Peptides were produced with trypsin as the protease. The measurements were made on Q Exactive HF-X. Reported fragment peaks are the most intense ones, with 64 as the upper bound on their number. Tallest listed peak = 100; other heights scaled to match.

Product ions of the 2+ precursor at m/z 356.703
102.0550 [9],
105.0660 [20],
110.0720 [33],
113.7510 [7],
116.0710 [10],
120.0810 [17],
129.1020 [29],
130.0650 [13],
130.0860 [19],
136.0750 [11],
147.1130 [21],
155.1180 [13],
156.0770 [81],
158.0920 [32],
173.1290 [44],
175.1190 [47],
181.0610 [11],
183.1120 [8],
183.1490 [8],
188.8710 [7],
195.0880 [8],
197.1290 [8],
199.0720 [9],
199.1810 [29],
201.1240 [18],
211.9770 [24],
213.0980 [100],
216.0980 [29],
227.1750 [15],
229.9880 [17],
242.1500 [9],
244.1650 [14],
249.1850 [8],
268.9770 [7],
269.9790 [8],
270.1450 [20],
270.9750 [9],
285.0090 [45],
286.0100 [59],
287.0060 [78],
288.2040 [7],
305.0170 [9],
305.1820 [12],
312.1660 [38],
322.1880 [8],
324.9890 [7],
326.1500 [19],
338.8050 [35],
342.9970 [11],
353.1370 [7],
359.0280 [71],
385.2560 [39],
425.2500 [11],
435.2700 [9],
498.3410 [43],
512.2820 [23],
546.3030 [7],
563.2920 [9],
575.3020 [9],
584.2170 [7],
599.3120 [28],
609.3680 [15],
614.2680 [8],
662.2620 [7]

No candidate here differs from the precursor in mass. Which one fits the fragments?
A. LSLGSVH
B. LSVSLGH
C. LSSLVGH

The answer is LSSLVGH, option C.

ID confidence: 99%
Identified fragments: 213.0980 y2; 156.0770 y1; 173.1290 a2; 312.1660 y3; 110.0720 immonium H; 599.3120 y6; 512.2820 y5; 270.1450 b3-H2O; 201.1240 b2; 425.2500 y4; 183.1120 b2-H2O; 195.0880 y2-H2O